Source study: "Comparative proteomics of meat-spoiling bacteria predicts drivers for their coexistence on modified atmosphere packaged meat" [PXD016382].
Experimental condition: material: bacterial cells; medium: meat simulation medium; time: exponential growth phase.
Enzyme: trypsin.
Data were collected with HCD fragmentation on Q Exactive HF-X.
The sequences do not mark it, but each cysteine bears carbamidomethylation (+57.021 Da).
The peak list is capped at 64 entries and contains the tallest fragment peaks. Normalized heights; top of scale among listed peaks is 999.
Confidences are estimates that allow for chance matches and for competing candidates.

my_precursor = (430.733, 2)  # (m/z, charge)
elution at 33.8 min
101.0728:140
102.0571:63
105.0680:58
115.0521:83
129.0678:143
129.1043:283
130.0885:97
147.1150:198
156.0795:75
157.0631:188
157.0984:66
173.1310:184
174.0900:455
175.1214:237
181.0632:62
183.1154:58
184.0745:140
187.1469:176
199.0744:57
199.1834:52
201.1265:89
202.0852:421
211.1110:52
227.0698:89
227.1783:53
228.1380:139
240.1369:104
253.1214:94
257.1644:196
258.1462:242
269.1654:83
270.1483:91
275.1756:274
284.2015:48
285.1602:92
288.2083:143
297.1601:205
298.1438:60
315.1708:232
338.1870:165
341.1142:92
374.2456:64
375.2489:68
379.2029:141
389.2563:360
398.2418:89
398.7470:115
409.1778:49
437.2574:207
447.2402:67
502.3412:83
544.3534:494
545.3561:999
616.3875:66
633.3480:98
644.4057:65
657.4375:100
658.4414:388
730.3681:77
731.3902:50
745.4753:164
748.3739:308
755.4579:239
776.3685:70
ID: EDNITLR (fairly high)
Mods: none | Molecular formula: C35H61N11O14 | Intensity explained: 11% | Bond coverage: 5 of 6 | Protein match: tRNA uridine 5-carboxymethylaminomethyl modification enzyme MnmG (trmF, A0A1D2KGJ1) | Location: 117-123 | Taxon: Brochothrix thermosphacta | Order not fixed by the main ion series: E1-D2
Peak identities:
101.0728:140 n/a
102.0571:63 a1
105.0680:58 n/a
115.0521:83 n/a
129.0678:143 n/a
129.1043:283 n/a
130.0885:97 n/a
147.1150:198 n/a
156.0795:75 n/a
157.0631:188 n/a
157.0984:66 n/a
173.1310:184 n/a
174.0900:455 n/a
175.1214:237 y1
181.0632:62 n/a
183.1154:58 n/a
184.0745:140 n/a
187.1469:176 n/a
199.0744:57 n/a
199.1834:52 n/a
201.1265:89 n/a
202.0852:421 n/a
211.1110:52 n/a
227.0698:89 b2-H2O
227.1783:53 n/a
228.1380:139 n/a
240.1369:104 n/a
253.1214:94 n/a
257.1644:196 n/a
258.1462:242 n/a
269.1654:83 n/a
270.1483:91 n/a
275.1756:274 n/a
284.2015:48 n/a
285.1602:92 n/a
288.2083:143 y2
297.1601:205 n/a
298.1438:60 n/a
315.1708:232 n/a
338.1870:165 n/a
341.1142:92 b3-H2O
374.2456:64 n/a
375.2489:68 n/a
379.2029:141 n/a
389.2563:360 y3
398.2418:89 n/a
398.7470:115 n/a
409.1778:49 n/a
437.2574:207 n/a
447.2402:67 n/a
502.3412:83 y4
544.3534:494 n/a
545.3561:999 n/a
616.3875:66 y5
633.3480:98 n/a
644.4057:65 n/a
657.4375:100 n/a
658.4414:388 n/a
730.3681:77 n/a
731.3902:50 n/a
745.4753:164 n/a
748.3739:308 n/a
755.4579:239 n/a
776.3685:70 n/a